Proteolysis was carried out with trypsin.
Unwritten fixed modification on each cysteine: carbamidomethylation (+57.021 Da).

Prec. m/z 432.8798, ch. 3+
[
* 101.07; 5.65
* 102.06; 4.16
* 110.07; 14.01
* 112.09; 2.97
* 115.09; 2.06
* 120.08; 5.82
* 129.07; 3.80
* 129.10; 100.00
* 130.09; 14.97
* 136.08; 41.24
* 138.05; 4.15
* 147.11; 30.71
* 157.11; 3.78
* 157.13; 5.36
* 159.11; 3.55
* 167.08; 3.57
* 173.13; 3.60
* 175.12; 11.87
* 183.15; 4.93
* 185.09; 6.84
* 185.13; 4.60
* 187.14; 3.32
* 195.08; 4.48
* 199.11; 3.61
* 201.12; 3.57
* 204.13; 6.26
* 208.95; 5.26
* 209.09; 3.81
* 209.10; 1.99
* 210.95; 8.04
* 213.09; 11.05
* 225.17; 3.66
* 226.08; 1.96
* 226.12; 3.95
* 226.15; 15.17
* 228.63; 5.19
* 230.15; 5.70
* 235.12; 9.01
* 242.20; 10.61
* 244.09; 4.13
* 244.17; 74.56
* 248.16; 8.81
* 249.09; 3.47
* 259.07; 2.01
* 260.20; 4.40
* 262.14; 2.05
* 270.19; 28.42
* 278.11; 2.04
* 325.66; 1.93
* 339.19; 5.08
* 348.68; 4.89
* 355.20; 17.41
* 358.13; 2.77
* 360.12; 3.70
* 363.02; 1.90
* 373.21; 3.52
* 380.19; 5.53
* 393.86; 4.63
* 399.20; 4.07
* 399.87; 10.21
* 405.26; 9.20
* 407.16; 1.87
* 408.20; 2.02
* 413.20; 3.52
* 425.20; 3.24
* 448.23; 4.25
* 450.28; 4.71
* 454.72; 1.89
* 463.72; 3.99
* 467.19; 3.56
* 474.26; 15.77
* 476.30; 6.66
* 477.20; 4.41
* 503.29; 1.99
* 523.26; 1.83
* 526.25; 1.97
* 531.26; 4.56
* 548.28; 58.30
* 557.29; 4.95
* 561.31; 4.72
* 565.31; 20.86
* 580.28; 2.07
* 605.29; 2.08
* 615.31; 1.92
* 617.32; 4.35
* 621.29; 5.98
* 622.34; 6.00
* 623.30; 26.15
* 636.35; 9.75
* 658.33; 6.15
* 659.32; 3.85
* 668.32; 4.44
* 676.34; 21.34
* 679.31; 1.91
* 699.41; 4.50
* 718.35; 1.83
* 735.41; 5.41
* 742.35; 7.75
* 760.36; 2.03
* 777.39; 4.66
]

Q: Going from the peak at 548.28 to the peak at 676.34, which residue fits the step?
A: For a gap of 128.06, the match is glutamine (Q), with residue mass 128.06.

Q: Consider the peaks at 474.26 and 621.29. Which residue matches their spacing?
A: Between the peaks lies a gap of 147.03, matching methionine (M) with oxidation, for which the residue mass is 147.04.

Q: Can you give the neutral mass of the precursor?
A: It is 1295.618 Da, since (m/z − 1.00728) × 3 gives that value.

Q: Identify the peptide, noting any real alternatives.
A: RLYDQM(ox)TEPK 99%

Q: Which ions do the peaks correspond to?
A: 101.07 = Q immonium, 102.06 = E immonium, 112.09 = R-NH3 immonium, 129.10 = y1-H2O, 130.09 = y1-NH3, 136.08 = Y immonium, 147.11 = y1, 226.15 = y2-H2O, 228.63 = y4-H2O²⁺, 242.20 = a2, 244.09 = internal DQ, 244.17 = y2, 249.09 = internal M(ox)T, 270.19 = b2, 355.20 = y3-H2O, 373.21 = y3, 405.26 = a3, 407.16 = internal YDQ, 474.26 = y4, 531.26 = b4-NH3, 548.28 = b4, 557.29 = y5-CH4SO, 621.29 = y5, 658.33 = b5-H2O, 659.32 = b5-NH3, 676.34 = b5

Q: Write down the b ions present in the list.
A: b2, b4 and b5.

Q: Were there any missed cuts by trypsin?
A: Missed sites: 1, after R1.

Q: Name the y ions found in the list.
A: y1, y2, y3, y4 and y5.